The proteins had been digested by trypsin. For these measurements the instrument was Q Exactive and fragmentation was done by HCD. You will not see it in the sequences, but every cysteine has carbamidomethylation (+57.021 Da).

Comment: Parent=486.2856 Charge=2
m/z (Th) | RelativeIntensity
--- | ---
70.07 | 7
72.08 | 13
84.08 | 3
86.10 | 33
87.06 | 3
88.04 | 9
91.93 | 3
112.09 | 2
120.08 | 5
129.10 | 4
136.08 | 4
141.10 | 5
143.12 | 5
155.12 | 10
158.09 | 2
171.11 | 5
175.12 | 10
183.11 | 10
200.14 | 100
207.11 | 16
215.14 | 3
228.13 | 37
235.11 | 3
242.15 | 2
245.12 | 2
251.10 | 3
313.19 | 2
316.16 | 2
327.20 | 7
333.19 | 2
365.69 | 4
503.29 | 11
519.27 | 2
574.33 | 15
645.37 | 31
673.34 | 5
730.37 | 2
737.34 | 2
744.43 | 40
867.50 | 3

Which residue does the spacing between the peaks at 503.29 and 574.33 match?
Observed difference: 71.04. Matching residue: alanine (A). Residue mass: 71.04.

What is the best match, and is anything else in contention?
NIVAAGLASR - 0.99

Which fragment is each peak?
* 175.12 = y1
* 333.19 = y3
* 503.29 = y5
* 574.33 = y6
* 645.37 = y7
* 744.43 = y8
* 228.13 = b2
* 327.20 = b3
* 158.09 = y1-17
* 245.12 = y2-17
* 316.16 = y3-17
* 87.06 = a1
* 200.14 = a2
* 143.12 = internal-VA-28
* 171.11 = internal-VA
* 242.15 = internal-VAA
* 313.19 = internal-AAGL
* 72.08 = imm V
* 86.10 = imm L/I
* 112.09 = imm R-17

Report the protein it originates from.
S-adenosylmethionine synthase (metK2, L7VVE3, Thermoclostridium stercorarium), residues 295 to 304.